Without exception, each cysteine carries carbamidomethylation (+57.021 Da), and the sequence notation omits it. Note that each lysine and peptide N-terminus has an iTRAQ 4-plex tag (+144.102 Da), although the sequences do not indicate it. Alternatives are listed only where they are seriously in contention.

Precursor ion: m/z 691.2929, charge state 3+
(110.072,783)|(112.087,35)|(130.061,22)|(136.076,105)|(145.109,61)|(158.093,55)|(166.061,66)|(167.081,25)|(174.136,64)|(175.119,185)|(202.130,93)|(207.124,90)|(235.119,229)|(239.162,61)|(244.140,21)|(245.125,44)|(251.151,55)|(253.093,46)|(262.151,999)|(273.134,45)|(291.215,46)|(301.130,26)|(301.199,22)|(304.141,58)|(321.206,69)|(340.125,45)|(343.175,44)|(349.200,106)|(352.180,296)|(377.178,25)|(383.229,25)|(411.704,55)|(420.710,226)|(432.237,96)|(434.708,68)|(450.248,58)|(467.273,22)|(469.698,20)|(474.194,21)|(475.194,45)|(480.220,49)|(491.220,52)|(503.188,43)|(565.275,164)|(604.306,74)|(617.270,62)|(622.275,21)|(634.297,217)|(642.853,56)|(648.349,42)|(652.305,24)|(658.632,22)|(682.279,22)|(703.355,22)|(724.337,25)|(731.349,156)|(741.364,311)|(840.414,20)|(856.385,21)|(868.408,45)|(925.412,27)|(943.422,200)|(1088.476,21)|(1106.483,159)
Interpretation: GFTDS[Phospho]PHYSDHLNDSR (prob. 99%)
Modifications: phosphorylation on S5 | Chemical formula: C82[13C]3H123N25[15N]O33P | Calculated monoisotopic mass: 2070.8554 Da | Precursor mass error: +0.7 ppm | Cleavages seen: 14 of 15 | Neutral mass: 2070.857 Da
Peak annotations:
* 175.12 = y1
* 262.15 = y2
* 377.18 = y3
* 491.22 = y4
* 604.31 = y5
* 741.36 = y6
* 856.39 = y7
* 943.42 = y8
* 1106.48 = y9
* 622.28 = y10^2
* 202.13 = b1
* 349.20 = b2
* 450.25 = b3
* 565.28 = b4
* 158.09 = y1-NH3
* 244.14 = y2-H2O
* 245.13 = y2-NH3
* 474.19 = y4-NH3
* 724.34 = y6-NH3
* 925.41 = y8-H2O
* 1088.48 = y9-H2O
* 432.24 = b3-H2O
* 634.30 = b5-H3PO4
* 731.35 = b6-H3PO4
* 868.41 = b7-H3PO4
* 434.71 = b7-H3PO4^2
* 617.27 = b10-H3PO4^2
* 174.14 = a1
* 321.21 = a2
* 658.63 = parent-H3PO4^3
* 207.12 = internal PH-CO
* 235.12 = internal PH
* 251.15 = internal HL
* 253.09 = internal DH
* 273.13 = internal HY-CO
* 301.13 = internal HY
* 340.13 = internal SDH
* 480.22 = internal DHLN
* 503.19 = internal HYSD
* 110.07 = H immonium
* 112.09 = R-NH3 immonium
* 136.08 = Y immonium
* 145.11 = whole tag

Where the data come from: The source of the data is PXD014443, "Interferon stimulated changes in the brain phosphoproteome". Sample species: Mus musculus. Experimental condition: material: primary astrocytes; extract: singly phosphorylated peptides; fraction: 2. Proteins were subjected to digestion with trypsin. Spectrometer: Q Exactive.